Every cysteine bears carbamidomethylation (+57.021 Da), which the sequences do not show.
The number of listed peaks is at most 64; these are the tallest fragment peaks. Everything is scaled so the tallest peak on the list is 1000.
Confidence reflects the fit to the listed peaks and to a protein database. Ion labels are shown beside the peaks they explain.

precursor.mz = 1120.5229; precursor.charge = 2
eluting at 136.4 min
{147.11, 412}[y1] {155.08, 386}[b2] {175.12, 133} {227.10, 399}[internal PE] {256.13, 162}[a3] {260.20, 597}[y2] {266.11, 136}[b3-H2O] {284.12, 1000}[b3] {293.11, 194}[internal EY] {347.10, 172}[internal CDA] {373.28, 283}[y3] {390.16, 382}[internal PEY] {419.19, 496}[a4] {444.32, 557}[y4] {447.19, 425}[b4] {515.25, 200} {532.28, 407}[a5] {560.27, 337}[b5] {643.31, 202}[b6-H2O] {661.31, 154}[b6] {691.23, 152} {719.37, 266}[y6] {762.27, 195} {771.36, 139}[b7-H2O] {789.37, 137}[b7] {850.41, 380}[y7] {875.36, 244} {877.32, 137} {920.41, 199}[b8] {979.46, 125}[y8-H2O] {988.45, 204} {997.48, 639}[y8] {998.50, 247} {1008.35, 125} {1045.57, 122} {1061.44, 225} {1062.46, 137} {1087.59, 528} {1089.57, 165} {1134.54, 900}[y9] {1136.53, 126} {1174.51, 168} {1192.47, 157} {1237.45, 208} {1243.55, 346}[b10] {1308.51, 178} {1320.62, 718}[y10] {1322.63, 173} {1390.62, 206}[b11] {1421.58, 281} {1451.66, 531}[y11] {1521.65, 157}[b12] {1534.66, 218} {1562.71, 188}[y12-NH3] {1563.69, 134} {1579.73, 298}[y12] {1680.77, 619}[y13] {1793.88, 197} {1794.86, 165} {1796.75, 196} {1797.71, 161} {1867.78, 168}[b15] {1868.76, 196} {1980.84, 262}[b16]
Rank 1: GPEYLTQMWHFMCDALIK
Probability correct: 0.99
Mods: only the fixed ones; Calculated mass: 2239.0264 Da; Bonds covered: 15 of 17; Taxon: Homo sapiens; Observed mass: 2239.031 Da; Order not fixed by the main ion series: G1-P2, C13-D14

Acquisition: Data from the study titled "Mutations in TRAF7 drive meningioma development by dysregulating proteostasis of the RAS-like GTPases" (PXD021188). The specimen is from Homo sapiens. Recorded for this sample: material: primary meningeal cells; extract: tryptic digest, total proteome. The proteins underwent trypsin digestion. Instrument | Q Exactive HF.